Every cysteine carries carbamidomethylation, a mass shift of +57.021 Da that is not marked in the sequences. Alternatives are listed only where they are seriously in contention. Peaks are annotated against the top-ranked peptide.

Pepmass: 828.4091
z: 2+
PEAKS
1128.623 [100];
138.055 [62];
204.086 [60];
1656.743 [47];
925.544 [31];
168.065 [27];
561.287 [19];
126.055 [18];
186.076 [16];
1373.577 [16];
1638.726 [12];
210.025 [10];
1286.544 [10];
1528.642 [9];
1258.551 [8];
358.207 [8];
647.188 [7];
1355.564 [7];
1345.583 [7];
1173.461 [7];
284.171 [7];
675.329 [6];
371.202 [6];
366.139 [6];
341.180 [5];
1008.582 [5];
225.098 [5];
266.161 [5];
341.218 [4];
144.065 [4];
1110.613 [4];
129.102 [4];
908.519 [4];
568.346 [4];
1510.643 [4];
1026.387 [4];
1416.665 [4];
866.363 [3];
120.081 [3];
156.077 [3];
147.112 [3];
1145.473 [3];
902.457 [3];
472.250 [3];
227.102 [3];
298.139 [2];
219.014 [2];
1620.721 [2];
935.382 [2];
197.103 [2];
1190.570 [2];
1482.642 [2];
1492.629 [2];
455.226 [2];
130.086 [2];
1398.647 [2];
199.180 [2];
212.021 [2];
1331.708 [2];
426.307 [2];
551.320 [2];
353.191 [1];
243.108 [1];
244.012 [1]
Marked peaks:
ion	m/z
y1	147.112
y3	358.207
y4	472.250
b3	341.218
b5	568.346
y1-H2O	129.102
y1-NH3	130.086
y3-NH3	341.180
y4-NH3	455.226
b5-NH3	551.320
a2	199.180
ox HexNAc fragment	138.055
ox HexNAc fragment	144.065
ox HexNAc-2H2O	168.065
ox HexNAc-H2O	186.076
ox HexNAc	204.086
ox HexHexNAc	366.139
Y0	925.544
Y1	1128.623
Y2	1331.708
Best match: LLNINPN[+730.2644]K - highly likely
PTMs: an N-glycan of composition HexNAc2Hex2 on N7
Elemental formula: C69H118N14O32
Error: -0.0 ppm
Intensity explained: 56%
Bonds covered: 4 of 7
Protein's organism: Homo sapiens
Measured neutral mass: 1654.804 Da
Residues the ladder does not order: L1-N3, P6-N7

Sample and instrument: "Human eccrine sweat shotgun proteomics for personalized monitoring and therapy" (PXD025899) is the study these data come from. Sample origin: Homo sapiens. Recorded for this sample: material: eccrine sweat; clinical group: healthy. Protease: trypsin. Instrument: Q Exactive Plus. Where isotope peaks gave a fragment's charge, it was converted to its singly charged m/z.